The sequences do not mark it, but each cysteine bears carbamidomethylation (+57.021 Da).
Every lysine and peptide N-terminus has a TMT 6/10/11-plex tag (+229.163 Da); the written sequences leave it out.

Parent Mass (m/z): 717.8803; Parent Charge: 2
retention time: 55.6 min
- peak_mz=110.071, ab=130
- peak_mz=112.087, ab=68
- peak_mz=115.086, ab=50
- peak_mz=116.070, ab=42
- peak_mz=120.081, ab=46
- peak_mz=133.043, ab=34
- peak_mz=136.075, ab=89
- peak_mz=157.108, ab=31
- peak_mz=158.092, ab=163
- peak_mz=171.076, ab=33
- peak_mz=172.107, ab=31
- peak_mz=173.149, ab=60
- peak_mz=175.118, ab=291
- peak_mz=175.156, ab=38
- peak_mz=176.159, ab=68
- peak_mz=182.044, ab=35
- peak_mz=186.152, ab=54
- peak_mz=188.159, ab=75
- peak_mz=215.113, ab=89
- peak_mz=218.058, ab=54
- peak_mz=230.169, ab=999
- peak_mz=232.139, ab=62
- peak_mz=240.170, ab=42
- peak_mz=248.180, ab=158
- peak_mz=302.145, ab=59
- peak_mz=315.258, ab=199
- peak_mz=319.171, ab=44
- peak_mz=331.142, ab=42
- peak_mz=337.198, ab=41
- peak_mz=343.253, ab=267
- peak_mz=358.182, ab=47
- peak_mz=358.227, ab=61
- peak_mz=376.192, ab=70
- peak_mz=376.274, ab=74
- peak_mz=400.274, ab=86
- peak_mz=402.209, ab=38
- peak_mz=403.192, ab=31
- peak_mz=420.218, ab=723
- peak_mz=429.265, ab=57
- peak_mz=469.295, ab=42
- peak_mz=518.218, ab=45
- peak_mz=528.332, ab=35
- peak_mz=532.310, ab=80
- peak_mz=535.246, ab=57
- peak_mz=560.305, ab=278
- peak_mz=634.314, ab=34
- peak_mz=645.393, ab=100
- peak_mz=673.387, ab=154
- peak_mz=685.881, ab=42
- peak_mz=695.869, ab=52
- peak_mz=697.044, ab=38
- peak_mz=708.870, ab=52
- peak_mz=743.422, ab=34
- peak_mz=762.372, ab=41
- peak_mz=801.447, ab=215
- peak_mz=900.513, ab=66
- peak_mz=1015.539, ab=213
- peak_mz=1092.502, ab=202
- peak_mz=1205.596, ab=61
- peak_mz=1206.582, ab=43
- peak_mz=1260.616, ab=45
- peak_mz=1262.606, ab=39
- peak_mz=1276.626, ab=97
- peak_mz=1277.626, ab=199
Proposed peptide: LGCIQVDTSGR
Reliability: 0.99
PTMs: only the fixed ones
Elemental formula: C56[13C]4H104N17[15N]O20S
Calculated mass: 1433.7500 Da
Backbone bonds with an ion: 10 of 10
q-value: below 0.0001
Protein match: Ras and Rab interactor-like protein (Rinl, Q80UW3)
What each peak is:
  112.087 imm R-NH3
  133.043 imm C(cam)
  157.108 y1-H2O
  158.092 y1-NH3
  175.118 y1
  215.113 y2-NH3
  218.058 internal GC
  230.169 tag ion
  232.139 y2
  302.145 y3-NH3
  315.258 a1
  319.171 y3
  331.142 internal GCI
  343.253 b1
  400.274 b2
  402.209 y4-H2O
  403.192 y4-NH3
  420.218 y4
  518.218 y5-NH3
  532.310 a3
  535.246 y5
  560.305 b3
  634.314 y6
  645.393 a4
  673.387 b4
  708.870 prec-H2O++
  762.372 y7
  801.447 b5
  900.513 b6
  1015.539 b7
  1092.502 y10

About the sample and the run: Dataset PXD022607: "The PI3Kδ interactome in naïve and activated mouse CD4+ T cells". The sample comes from Mus musculus. Experimental condition: material: CD4+ T cell blasts; extract: streptavidin affinity purification; mixed: p110δ-AviTag vs control pull-down, unstimulated vs TCR-stimulated. Protease for the digest: trypsin. Fragmentation was carried out by HCD, with Q Exactive Plus as the instrument.